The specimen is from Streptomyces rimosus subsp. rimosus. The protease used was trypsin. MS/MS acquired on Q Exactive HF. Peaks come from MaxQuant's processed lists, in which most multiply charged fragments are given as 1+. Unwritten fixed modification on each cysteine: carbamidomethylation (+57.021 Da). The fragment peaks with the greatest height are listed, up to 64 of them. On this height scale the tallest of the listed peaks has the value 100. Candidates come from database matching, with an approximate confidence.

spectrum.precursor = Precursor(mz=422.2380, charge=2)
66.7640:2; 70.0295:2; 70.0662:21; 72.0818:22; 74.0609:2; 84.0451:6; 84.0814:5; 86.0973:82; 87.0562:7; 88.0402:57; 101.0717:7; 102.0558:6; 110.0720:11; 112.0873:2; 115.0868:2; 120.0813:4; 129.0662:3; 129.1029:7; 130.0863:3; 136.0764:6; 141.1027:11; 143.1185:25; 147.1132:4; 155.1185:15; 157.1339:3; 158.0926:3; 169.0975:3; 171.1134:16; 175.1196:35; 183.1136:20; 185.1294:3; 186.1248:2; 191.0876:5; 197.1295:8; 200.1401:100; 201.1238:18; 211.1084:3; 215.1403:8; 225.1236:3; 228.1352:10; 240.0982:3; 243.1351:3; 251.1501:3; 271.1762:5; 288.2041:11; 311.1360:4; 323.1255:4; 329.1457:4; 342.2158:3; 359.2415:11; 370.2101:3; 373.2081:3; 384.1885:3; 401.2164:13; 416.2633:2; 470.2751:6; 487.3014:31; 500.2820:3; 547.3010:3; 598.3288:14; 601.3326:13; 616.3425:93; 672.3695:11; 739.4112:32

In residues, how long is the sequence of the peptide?
Residues: 7.

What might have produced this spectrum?
NIEQAIR
Confidence: 95%

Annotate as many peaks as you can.
84.05 [E-H2O immonium], 86.10 [L/I immonium], 87.06 [a(1)], 101.07 [Q immonium], 102.06 [E immonium], 112.09 [R-NH3 immonium], 157.13 [int(AI-CO)], 158.09 [y(1)-NH3], 175.12 [y(1)], 185.13 [int(AI)], 200.14 [a(2)], 211.11 [b(2)-NH3], 215.14 [int(IE-CO)], 225.12 [int(IE-H2O)], 228.14 [b(2)], 243.14 [int(IE)], 271.18 [y(2)-NH3], 288.20 [y(2)], 311.14 [int(EQA-H2O)], 329.15 [int(EQA)], 342.22 [y(3)-NH3], 359.24 [y(3)], 470.28 [y(4)-NH3], 487.30 [y(4)], 598.33 [y(5)-H2O], 616.34 [y(5)]

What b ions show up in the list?
b2.

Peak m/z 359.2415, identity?
mz=359.2415; ion=y(3); description=the last 3 residues (AIR), charge 1+

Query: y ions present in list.
y1, y2, y3, y4 and y5.

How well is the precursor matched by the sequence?
Expected m/z 422.2378; deviation +0.5 ppm.